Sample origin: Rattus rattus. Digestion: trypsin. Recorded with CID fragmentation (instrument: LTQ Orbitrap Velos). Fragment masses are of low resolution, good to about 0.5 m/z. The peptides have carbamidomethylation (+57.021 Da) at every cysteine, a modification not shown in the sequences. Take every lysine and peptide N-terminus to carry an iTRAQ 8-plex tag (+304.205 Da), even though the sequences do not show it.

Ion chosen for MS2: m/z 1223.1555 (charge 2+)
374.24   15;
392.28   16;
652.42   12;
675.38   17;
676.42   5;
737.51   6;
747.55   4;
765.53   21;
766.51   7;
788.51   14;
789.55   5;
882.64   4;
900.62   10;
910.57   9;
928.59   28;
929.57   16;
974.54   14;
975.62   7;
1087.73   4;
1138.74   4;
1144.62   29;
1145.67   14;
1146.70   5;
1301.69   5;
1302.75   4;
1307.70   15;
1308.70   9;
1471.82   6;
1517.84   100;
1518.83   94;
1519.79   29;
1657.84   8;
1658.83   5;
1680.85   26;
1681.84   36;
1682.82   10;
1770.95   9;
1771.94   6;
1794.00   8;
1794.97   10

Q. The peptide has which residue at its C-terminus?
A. Arginine, written R.

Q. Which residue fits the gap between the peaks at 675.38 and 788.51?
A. Between the peaks lies a gap of 113.13, matching leucine or isoleucine (L/I), for which the residue mass is 113.08.

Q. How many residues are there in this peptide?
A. It has 19 residues.

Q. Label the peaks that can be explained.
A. y6 = 675.38 | y7 = 788.51 | y9 = 974.54 | y10 = 1087.73 | y11 = 1144.62 | y12 = 1307.70 | y14 = 1517.84 | y15 = 1680.85 | y16 = 1794.00 | b1 = 392.28 | b3 = 652.42 | b4 = 765.53 | b5 = 928.59 | b7 = 1138.74 | b8 = 1301.69 | b10 = 1471.82 | b12 = 1657.84 | b13 = 1770.95 | b4-H2O = 747.55 | b5-H2O = 910.57 | a4 = 737.51 | a5 = 900.62 | y6 isotope = 676.42 | b4 isotope = 766.51 | y7 isotope = 789.55 | b5 isotope = 929.57 | y9 isotope = 975.62 | y11 isotope = 1145.67 | b8 isotope = 1302.75 | y12 isotope = 1308.70 | y14 isotope = 1518.83 | b12 isotope = 1658.83 | b13 isotope = 1771.94 | y16 isotope = 1794.97

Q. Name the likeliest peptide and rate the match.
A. SPYLYPLYGLGELPQGFAR (99%)

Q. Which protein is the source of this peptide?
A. Rab GDP dissociation inhibitor alpha (Gdi1, P50398, Rattus norvegicus), residues 222 to 240 (not unique: other genes encoding it, 1).

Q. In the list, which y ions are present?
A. y6, y7, y9, y10, y11, y12, y14, y15 and y16.

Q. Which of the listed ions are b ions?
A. b1, b3, b4, b5, b7, b8, b10, b12 and b13.

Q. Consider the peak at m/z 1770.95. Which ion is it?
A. m/z 1770.95 is due to b13, that is, the first 13 residues (SPYLYPLYGLGEL), charge 1+.